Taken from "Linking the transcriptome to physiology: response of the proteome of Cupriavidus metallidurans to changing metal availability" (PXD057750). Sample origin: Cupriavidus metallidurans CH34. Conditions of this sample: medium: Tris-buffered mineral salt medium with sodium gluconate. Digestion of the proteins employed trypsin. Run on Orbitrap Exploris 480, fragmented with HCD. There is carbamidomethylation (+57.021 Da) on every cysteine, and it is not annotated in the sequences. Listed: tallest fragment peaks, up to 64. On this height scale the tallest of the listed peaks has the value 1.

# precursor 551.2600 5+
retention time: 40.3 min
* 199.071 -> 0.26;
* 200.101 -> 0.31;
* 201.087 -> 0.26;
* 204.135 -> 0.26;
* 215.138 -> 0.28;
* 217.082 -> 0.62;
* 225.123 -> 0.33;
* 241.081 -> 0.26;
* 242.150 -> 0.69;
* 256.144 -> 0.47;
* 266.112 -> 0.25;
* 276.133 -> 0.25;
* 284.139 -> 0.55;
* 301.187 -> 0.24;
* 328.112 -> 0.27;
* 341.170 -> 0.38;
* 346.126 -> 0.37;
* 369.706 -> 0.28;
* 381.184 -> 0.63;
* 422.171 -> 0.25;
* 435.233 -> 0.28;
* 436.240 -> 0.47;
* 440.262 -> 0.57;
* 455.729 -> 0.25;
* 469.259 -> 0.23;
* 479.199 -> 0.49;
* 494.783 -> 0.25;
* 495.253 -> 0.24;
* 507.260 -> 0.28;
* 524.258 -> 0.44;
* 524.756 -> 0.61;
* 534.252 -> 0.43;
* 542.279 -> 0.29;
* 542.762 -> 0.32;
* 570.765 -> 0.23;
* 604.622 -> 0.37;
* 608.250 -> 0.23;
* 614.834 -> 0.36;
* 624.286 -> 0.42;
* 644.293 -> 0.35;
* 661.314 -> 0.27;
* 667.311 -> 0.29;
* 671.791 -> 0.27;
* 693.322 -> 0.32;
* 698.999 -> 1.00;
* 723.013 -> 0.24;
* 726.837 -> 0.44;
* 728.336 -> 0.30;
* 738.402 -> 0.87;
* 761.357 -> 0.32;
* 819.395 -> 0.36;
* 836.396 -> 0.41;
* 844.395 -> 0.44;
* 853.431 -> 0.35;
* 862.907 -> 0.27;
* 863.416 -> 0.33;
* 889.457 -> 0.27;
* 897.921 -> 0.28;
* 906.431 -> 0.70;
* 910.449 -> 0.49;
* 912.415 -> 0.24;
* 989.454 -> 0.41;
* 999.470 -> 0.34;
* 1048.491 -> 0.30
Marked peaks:
204.14: y2 +GK
301.19: y3 +P
738.40: y7
369.71: y7²⁺
853.43: y8 +N[Deamidated]
910.45: y9 +G
455.73: y9²⁺
524.26: y10²⁺ +H
726.84: y13²⁺ +EFE
819.40: y15²⁺ +GK
862.91: y16²⁺ +S
906.43: y17²⁺ +S
604.62: y17³⁺
999.47: y18²⁺ +W
699.00: y19³⁺ +P
242.15: b2 +IQ
440.26: y4-NH3
836.40: y8-NH3
897.92: y17-NH3²⁺
225.12: b2-NH3
844.40: b15-H2O²⁺
328.11: internal SEE-H2O
346.13: internal SEE
863.42: y16²⁺ isotope
Interpretation: IQSEEAPWSSGKEFEHGN[Deamidated]SGHRPGK (confidence 0.99)
PTMs: deamidation on N18
Chemical formula: C118H174N36O41
Monoisotopic mass: 2751.2637 Da
Intensity explained: 43%
Backbone bonds with an ion: 13 of 24
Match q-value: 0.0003
Organism: Cupriavidus metallidurans
Observed mass: 2751.264 Da